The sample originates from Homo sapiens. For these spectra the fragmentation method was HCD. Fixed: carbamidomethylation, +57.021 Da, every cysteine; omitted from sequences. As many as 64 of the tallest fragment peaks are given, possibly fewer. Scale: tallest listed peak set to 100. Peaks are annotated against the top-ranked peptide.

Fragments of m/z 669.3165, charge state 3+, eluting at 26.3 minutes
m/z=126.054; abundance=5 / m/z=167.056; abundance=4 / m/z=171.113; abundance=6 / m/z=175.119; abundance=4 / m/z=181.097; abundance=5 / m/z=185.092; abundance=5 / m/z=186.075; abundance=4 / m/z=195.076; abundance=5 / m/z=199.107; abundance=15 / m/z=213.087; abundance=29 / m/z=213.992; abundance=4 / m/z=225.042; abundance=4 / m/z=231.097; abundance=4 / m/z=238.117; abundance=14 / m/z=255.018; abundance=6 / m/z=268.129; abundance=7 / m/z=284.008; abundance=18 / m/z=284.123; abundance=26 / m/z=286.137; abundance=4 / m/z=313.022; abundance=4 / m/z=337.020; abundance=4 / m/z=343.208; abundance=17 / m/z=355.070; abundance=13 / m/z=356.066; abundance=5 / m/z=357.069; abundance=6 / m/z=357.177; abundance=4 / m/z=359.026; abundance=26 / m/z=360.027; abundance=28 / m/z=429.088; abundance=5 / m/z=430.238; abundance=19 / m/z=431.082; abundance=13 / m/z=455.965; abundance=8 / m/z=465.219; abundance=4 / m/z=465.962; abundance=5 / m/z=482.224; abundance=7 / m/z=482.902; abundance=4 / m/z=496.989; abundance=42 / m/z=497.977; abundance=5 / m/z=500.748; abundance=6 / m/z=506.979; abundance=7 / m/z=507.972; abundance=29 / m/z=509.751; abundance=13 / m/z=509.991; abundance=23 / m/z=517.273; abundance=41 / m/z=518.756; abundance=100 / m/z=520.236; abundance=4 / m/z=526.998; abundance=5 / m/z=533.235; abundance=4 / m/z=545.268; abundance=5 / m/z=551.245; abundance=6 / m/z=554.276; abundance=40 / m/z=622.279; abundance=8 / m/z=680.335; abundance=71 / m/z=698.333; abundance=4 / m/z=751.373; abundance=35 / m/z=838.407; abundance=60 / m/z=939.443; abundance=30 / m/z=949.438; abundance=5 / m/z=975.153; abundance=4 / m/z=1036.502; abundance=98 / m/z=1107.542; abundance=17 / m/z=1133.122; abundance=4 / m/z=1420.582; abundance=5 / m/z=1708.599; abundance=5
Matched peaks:
m/z 175.12: y1 +R
m/z 343.21: y3 +PA
m/z 430.24: y4 +S
m/z 517.27: y5 +S
m/z 680.34: y6 +Y
m/z 751.37: y7 +A
m/z 838.41: y8 +S
m/z 939.44: y9 +T
m/z 1036.50: y10 +P
m/z 518.76: y10^2+
m/z 1107.54: y11 +A
m/z 554.28: y11^2+
m/z 509.75: y10-18^2+
m/z 545.27: y11-18^2+
m/z 171.11: internal PT-28
m/z 181.10: internal PT-18
m/z 185.09: internal SP
m/z 199.11: internal PT
m/z 213.09: internal ET-18
m/z 231.10: internal ET
m/z 268.13: internal PTS-18
m/z 286.14: internal PTS
m/z 357.18: internal APTS
m/z 520.24: internal PTSAY
Leading candidate: (ac)-GGSDGPRETAPTSAYSSPAR (prob. 0.90)
Modifications: acetylation on the N-terminus
Molecular formula: C82H128N26O33
Precursor error: +7.0 ppm
Explained intensity: 62%
Bonds covered: 10 of 19
Neutral mass: 2004.928 Da